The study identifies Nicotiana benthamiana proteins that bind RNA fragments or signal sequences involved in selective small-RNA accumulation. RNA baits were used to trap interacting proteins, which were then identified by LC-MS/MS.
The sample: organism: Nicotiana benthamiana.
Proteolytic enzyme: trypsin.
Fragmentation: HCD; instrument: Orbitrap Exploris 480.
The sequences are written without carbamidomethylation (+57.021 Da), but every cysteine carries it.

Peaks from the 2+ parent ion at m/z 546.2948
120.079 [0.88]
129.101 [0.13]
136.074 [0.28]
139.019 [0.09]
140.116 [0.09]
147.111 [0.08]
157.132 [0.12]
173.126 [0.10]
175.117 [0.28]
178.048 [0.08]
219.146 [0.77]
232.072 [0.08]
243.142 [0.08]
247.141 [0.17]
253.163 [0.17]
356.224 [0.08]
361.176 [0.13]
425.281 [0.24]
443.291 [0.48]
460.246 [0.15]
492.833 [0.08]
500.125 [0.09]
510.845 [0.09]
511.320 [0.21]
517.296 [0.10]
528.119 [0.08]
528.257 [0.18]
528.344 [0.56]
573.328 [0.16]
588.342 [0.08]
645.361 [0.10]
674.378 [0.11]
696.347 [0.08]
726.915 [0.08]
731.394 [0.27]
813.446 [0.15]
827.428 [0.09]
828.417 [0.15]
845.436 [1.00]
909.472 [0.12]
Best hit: FVNGTIVGER (high)
Chemical formula: C48H78N14O15
Calculated mass: 1090.5771 Da
Bonds covered: 6 of 9
Observed mass: 1090.575 Da
Order not shown by the fragments: F1-V2, N3-G4, G8-E9
Assigned peaks: 120.079 (F immonium); 175.117 (y1); 219.146 (a2); 247.141 (b2); 361.176 (y3); 460.246 (y4); 573.328 (y5); 674.378 (y6); 731.394 (b7); 827.428 (y8-H2O); 828.417 (y8-NH3); 845.436 (y8)